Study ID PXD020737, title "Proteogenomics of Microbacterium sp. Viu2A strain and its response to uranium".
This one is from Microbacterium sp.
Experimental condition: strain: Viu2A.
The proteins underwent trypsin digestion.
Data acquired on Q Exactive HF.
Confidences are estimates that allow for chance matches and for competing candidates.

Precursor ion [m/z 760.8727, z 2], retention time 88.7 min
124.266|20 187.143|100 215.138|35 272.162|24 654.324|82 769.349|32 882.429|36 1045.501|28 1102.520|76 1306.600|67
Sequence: TLGFGYLDTGSAYR 0.99
Modifications: none | Theoretical neutral mass: 1519.7307 Da | Error: +0.1 ppm | From protein: Cytidylate kinase (cmk, A0AAJ5VDJ9) | Position in protein: 40-53
Labelled peaks: 187.143 a2, 654.324 y6, 1102.520 y10, 1306.600 y12, 882.429 y8, 215.138 b2, 769.349 y7, 1045.501 y9, 272.162 b3